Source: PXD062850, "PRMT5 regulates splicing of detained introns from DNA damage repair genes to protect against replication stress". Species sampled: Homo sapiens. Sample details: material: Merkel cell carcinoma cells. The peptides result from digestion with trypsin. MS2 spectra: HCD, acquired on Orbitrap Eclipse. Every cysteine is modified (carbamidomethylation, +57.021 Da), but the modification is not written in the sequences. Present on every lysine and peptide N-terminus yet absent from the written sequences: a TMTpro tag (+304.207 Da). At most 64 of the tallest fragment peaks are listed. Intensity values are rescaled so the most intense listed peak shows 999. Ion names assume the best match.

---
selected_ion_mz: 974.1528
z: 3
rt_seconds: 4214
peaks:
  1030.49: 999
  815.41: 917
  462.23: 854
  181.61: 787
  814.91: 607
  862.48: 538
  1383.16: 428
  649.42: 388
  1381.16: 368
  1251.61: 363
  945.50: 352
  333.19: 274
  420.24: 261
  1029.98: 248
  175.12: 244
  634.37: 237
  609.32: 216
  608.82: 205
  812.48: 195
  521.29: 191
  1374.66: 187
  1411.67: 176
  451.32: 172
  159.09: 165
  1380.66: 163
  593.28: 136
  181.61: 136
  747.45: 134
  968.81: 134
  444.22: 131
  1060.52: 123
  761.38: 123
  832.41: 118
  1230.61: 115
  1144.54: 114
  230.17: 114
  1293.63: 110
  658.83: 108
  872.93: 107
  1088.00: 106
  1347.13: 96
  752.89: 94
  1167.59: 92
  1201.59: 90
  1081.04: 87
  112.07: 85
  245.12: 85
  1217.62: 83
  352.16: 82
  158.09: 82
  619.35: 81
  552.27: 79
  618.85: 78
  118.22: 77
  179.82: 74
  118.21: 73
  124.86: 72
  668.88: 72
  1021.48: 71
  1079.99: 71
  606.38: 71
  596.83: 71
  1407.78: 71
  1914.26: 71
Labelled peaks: y1 +R = 175.12; y3 +AS = 333.19; y4 +E = 462.23; y7 +LAD = 761.38; y8 +A = 832.41; y9 +L = 945.50; y10 +D = 1060.52; y11^2 +R = 608.82; y15^2 = 814.91; y18^2 +WED = 1029.98; b1 +D = 420.24; b2 +T = 521.29; b3 +I = 634.37; b4 +L = 747.45; b5 +D = 862.48; y1-NH3 = 158.09; y2-NH3 = 245.12; y4-H2O = 444.22; y13-NH3 = 1411.67; a3 = 606.38; imm(W) = 159.09; y11^2+i = 609.32; y15^2+i = 815.41
Assignment: DTILDWEDSLPDRDLALADEASR
Match confidence: confident, 99%
Modifications: only the fixed ones
Theoretical neutral mass: 2919.4423 Da
Matched intensity: 48%
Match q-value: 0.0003
Neutral mass: 2919.437 Da